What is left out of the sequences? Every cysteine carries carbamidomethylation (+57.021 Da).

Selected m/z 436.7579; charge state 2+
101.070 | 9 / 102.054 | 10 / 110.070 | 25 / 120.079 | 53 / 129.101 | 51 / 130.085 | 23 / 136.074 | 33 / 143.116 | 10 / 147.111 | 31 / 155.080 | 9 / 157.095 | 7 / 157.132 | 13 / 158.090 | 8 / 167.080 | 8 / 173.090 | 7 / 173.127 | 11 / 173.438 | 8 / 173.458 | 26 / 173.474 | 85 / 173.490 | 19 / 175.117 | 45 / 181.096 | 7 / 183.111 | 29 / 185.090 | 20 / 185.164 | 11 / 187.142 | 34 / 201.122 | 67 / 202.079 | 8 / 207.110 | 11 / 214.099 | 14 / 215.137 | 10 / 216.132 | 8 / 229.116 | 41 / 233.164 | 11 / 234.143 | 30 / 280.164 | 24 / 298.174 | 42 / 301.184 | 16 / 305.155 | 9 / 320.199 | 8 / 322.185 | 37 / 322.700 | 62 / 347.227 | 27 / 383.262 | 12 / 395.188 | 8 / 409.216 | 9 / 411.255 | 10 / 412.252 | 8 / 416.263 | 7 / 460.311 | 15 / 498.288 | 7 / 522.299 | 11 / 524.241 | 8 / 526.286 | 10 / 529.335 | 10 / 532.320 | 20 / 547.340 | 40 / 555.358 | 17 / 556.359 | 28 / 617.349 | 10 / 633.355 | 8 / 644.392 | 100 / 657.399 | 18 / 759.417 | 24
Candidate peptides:
* IDPSLLSK: 99%
Chemical formula: C39H69N9O13 | Calculated monoisotopic mass: 871.5015 Da | Intensity explained: 44% | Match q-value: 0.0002 | Stretches of unproven order: none
Annotated peaks:
m/z 644.392: y6
m/z 201.122: a2
m/z 322.700: y6++
m/z 129.101: y1-H2O
m/z 298.174: a3
m/z 229.116: b2
m/z 547.340: y5
m/z 147.111: y1
m/z 234.143: y2
m/z 347.227: y3
m/z 759.417: y7
m/z 130.085: y1-NH3
m/z 460.311: y4
m/z 411.255: int. PSLL
m/z 529.335: y5-H2O
m/z 526.286: b5
m/z 216.132: y2-H2O
m/z 395.188: b4-H2O
m/z 498.288: a5

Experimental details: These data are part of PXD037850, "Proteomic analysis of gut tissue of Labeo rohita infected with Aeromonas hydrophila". The origin of the sample is Labeo rohita. Sample conditions: material: intestine tissue; treatment: vehicle (PBS injection); time: 48 hours post infection. The protease here was trypsin. Fragment spectra were generated by HCD and measured on Orbitrap Fusion.